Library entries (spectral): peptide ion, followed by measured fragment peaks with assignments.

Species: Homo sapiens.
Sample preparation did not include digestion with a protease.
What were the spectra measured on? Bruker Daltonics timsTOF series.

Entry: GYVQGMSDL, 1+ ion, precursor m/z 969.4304
221.09; 8.9 (b2)
309.12; 9.8
320.15; 18.8 (b3)
384.19; 17.8
387.12; 23.6
389.14; 15.7
391.14; 7.2
404.16; 12.2 (internal QGMS)
409.16; 7.2
409.27; 10.8
426.20; 10.7
438.14; 14.2
442.20; 9.8
450.67; 8.6
456.16; 17.1
476.22; 9.9
480.23; 12.3
486.23; 38.3
488.21; 16.1 (b5-NH3)
489.28; 10.0
495.09; 8.3
496.18; 10.9
502.15; 30.2
504.21; 14.6 (y5-H2O)
505.24; 51.5 (b5)
518.22; 18.5
519.18; 41.0
521.20; 24.3
530.18; 12.4
532.22; 9.3
537.20; 26.1
543.26; 14.3
560.28; 50.2
562.23; 12.7
573.29; 12.3
574.24; 36.4
587.25; 9.4
589.20; 9.8
591.26; 10.6
608.28; 44.2 (a6)
610.16; 7.9
618.25; 10.6 (b6-H2O)
619.25; 17.7 (b6-NH3)
620.20; 8.3
632.27; 50.4 (y6-H2O)
636.28; 49.0 (b6)
650.27; 100.0 (y6)
675.29; 11.7
705.31; 8.1 (b7-H2O)
723.32; 9.2 (b7)
732.34; 8.3 (y7-NH3)
736.28; 7.3
739.27; 7.9
749.34; 15.8 (y7)
753.32; 9.2
768.46; 10.4
770.47; 9.4
793.31; 7.3
805.38; 10.9
823.35; 8.3
838.34; 7.6 (b8)
879.27; 9.6
952.41; 16.8 (p-NH3)
971.54; 55.7
Estimated confidence: 0.99

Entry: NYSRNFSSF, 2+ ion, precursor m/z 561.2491
250.11; 4.2
253.11; 3.6 (y2)
303.14; 5.2
393.21; 4.0
418.17; 4.0
504.24; 4.6
521.25; 8.8 (b4)
573.24; 4.2
574.27; 7.3
576.25; 5.8
586.29; 13.2
592.28; 6.5
601.23; 8.6
607.29; 4.6 (a5)
618.26; 11.9 (b5-NH3)
635.28; 10.8 (b5)
636.30; 3.7 (b5 M+1)
643.29; 4.2
650.29; 9.0
651.29; 4.0
660.30; 3.7
661.30; 5.9
679.31; 7.4
720.32; 6.5
723.34; 19.1
736.36; 7.3
738.34; 3.5
748.30; 5.2
754.35; 19.7 (a6)
757.35; 16.3 (y6)
765.33; 9.7 (b6-NH3)
782.35; 21.2 (b6)
787.35; 30.5
788.34; 3.9
791.38; 13.8
801.38; 3.8
808.35; 4.5
810.35; 8.6
814.39; 4.3
818.38; 5.8
822.41; 10.9
825.37; 6.2
826.37; 9.3 (y7-H2O)
835.34; 6.5
839.37; 6.8
841.39; 15.6 (a7)
844.39; 100.0 (y7)
851.37; 7.5 (b7-H2O)
852.36; 24.3 (b7-NH3)
869.38; 44.6 (b7)
886.42; 20.0
921.39; 11.7
926.41; 4.0
928.42; 23.4 (a8)
938.41; 14.2 (b8-H2O)
940.39; 4.1
955.47; 3.8
956.42; 31.2 (b8)
1007.45; 11.2 (y8)
1017.44; 18.7
1056.52; 18.3
1120.52; 21.7
1124.53; 7.2
1683.78; 4.7
Estimated confidence: 0.99

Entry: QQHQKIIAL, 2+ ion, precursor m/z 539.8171
325.66; 8.5 (b5^2+)
359.20; 11.4
364.20; 10.3
365.68; 16.6
376.17; 11.0 (b3-H2O)
377.15; 20.6 (b3-NH3)
382.21; 11.3 (b6^2+)
386.70; 8.3
393.20; 12.9
395.21; 31.2
412.25; 14.7
415.75; 15.4
424.76; 10.7
429.75; 15.9 (b7-H2O^2+)
451.26; 17.7
451.76; 25.0
476.25; 9.6
483.33; 11.4 (internal QKII)
489.28; 14.3
504.23; 26.4 (b4-H2O)
505.21; 50.8 (b4-NH3)
507.30; 11.3 (internal HQKI)
521.25; 16.2
522.26; 52.6
530.81; 17.7 (p-H2O^2+)
537.30; 9.8
557.39; 15.6 (y5)
593.33; 9.5
616.28; 25.8
617.35; 9.2
620.38; 31.9
632.32; 63.1 (b5-H2O)
633.31; 75.5 (b5-NH3)
650.33; 26.4 (b5)
663.45; 9.3
685.45; 14.8 (y6)
686.33; 15.7
691.41; 13.2
703.36; 9.6
704.35; 32.7
718.40; 63.2
721.36; 16.7
727.40; 41.6
728.38; 68.4
731.40; 8.5
735.42; 24.6 (a6)
745.40; 43.5 (b6-H2O)
746.39; 100.0 (b6-NH3)
763.41; 54.9 (b6)
771.41; 8.6
787.36; 48.9
817.43; 43.5
822.51; 51.5 (y7)
831.47; 48.0
834.46; 20.3
858.49; 11.1 (b7-H2O)
859.48; 83.4 (b7-NH3)
875.48; 15.3
876.50; 27.3 (b7)
929.53; 42.7 (b8-H2O)
947.53; 9.7 (b8)
948.51; 18.9
1061.61; 81.9
1078.61; 65.2
Estimated confidence: 0.99

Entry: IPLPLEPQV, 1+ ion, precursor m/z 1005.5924
183.10; 3.4
324.22; 8.3 (b3)
325.17; 6.5
340.18; 20.1 (internal PLE)
342.09; 3.6
343.19; 35.4 (y3)
352.17; 3.6
365.24; 4.8
381.17; 4.2
411.15; 3.3
419.20; 5.0
419.26; 3.4
421.17; 5.0
421.28; 15.8 (internal PLPL)
429.19; 5.0
436.20; 5.0
439.23; 3.5
440.23; 24.3
443.23; 7.6
446.20; 6.0
449.24; 6.2
453.27; 23.9 (internal LPLE)
454.22; 5.1 (y4-H2O)
464.21; 3.9
465.30; 3.6
472.23; 9.3 (y4)
506.37; 4.2 (a5)
517.29; 6.1
519.25; 4.2
531.26; 4.8
532.27; 7.0
534.36; 12.2 (b5)
536.29; 9.6
550.32; 22.7 (internal PLPLE)
564.30; 11.7
578.29; 9.7
583.32; 6.0
592.12; 4.3
601.19; 3.9
618.39; 5.8
632.29; 4.1
635.41; 31.2 (a6)
638.32; 5.5
663.40; 100.0 (b6)
681.28; 4.8
682.37; 94.9 (y6)
697.35; 4.3
699.03; 5.1
699.35; 6.9
726.34; 4.7
795.45; 29.9 (y7)
840.42; 5.3
849.78; 3.9
869.41; 3.3
871.38; 3.4
888.53; 5.8
892.50; 14.2 (y8)
906.52; 4.4
962.50; 5.4
970.46; 4.1
987.51; 19.6
989.58; 5.9
1007.38; 6.1
1013.54; 3.4
Estimated confidence: 0.99

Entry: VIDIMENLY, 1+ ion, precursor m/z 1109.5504
261.08; 6.3 (internal ME)
328.18; 35.6 (b3)
342.20; 6.7 (internal IDI)
374.17; 10.7 (internal IME)
413.27; 17.7 (a4)
441.26; 42.8 (b4)
443.25; 6.7
457.22; 9.2
459.22; 17.7
460.20; 12.6
467.28; 6.5
471.25; 9.4
473.23; 10.8 (internal IDIM)
479.27; 7.1
485.21; 6.3
488.20; 6.6
489.20; 31.4 (internal DIME)
496.31; 6.2
510.29; 10.1
523.22; 8.6
538.25; 19.3 (y4)
552.31; 9.7
556.31; 6.1
557.05; 6.6
568.27; 9.5
571.28; 7.3
572.31; 51.8 (b5)
580.28; 6.4
584.28; 9.1
586.25; 14.4
588.27; 28.4
591.18; 9.0
599.26; 8.2
602.27; 21.9
603.25; 12.1
652.26; 18.8 (y5-NH3)
655.34; 10.5
666.33; 6.1
669.29; 19.3 (y5)
672.30; 6.1
673.36; 12.0 (a6)
682.32; 21.7
684.34; 8.3
685.27; 8.2
699.30; 12.6
700.36; 9.2
701.35; 65.4 (b6)
702.33; 18.9
716.32; 42.8
752.38; 8.5
770.38; 28.8
787.40; 15.3 (a7)
797.40; 8.6
798.37; 44.9 (b7-NH3)
799.36; 9.1 (b7-NH3 M+1)
813.38; 9.4
815.39; 100.0 (b7)
829.41; 10.4
880.38; 8.8 (y7-NH3)
910.46; 11.9 (b8-H2O)
911.45; 26.8 (b8-NH3)
928.47; 77.9 (b8)
994.48; 6.1
1092.54; 8.7 (p-NH3)
Estimated confidence: 0.99

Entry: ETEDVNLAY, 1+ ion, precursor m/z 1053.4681
228.13; 5.4 (internal NL)
327.19; 10.1
329.13; 5.7
427.21; 7.2
440.19; 12.0
457.16; 29.5
475.16; 29.1 (b4)
480.24; 6.5 (y4)
514.26; 5.9
516.24; 5.5
525.20; 7.3
528.22; 11.6
538.21; 11.7
543.22; 9.6
546.23; 20.1 (a5)
551.18; 9.1
556.22; 23.9 (b5-H2O)
567.38; 5.4
571.26; 42.9
574.23; 54.8 (b5)
579.31; 6.3 (y5)
588.24; 5.9
589.21; 14.4
597.27; 6.2
607.24; 5.4
625.26; 10.4
627.24; 23.6
638.23; 6.2
641.29; 8.0
643.28; 14.7
645.29; 10.4
649.29; 5.6
654.30; 19.8
658.29; 6.2
659.28; 11.5
670.26; 34.4 (b6-H2O)
671.25; 15.4 (b6-NH3)
672.26; 6.8 (b6-NH3 M+1)
673.33; 7.3
682.33; 6.4
684.25; 6.6
688.27; 50.0 (b6)
702.29; 18.5
708.30; 7.4
710.24; 6.5
725.29; 9.7
738.28; 6.4
741.33; 8.9
755.34; 18.2
757.31; 11.8
759.31; 11.3
765.33; 11.7
773.36; 31.8 (a7)
783.35; 76.1 (b7-H2O)
801.36; 100.0 (b7)
827.38; 15.0
837.37; 14.3
844.40; 8.5 (a8)
854.38; 8.0 (b8-H2O)
855.37; 42.7 (b8-NH3)
872.40; 61.6 (b8)
974.41; 8.3
1009.33; 5.4
1018.43; 14.4
Estimated confidence: 0.99